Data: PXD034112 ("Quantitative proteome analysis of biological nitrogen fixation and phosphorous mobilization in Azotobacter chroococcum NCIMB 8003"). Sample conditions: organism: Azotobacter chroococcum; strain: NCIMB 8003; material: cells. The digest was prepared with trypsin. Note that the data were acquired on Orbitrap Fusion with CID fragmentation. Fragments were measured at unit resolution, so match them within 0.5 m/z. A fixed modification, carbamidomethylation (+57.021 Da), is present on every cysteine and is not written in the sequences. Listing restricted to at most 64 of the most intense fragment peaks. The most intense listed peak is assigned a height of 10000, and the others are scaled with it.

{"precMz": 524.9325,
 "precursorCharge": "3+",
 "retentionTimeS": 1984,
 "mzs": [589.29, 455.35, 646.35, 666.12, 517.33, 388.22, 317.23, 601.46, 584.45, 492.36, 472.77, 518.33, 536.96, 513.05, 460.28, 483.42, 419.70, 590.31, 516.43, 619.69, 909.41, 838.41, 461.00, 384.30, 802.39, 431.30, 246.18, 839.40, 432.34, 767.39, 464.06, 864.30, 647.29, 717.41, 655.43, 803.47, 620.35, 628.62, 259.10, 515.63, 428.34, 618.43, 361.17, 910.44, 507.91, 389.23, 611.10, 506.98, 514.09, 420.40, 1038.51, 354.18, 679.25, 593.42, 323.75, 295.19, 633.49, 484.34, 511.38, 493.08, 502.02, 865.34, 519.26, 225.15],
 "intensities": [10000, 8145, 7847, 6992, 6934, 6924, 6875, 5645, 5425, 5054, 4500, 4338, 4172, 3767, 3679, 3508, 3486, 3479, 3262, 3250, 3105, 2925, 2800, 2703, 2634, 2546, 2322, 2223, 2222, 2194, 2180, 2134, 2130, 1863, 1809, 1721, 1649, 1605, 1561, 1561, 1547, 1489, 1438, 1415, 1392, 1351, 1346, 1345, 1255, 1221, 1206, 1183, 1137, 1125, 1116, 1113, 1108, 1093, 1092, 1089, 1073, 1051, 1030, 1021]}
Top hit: ELEEQRAAEEAAAR [99%]
Explained intensity: 40%; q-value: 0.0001; Observed mass: 1571.776 Da; Residues whose order the peaks leave open: E1-L2, R6-A7, A13-R14
Marked peaks:
- 225.15: b2-H2O
- 246.18: y2
- 317.23: y3
- 323.75: y6²⁺
- 354.18: b3-H2O
- 388.22: y4
- 389.23: y4 13C
- 472.77: y9²⁺
- 517.33: y5
- 536.96: y10²⁺
- 584.45: b10-H2O²⁺
- 593.42: b10²⁺
- 601.46: y11²⁺
- 646.35: y6
- 647.29: y6 13C
- 655.43: b12-H2O²⁺
- 666.12: y12²⁺
- 717.41: y7
- 767.39: b6-H2O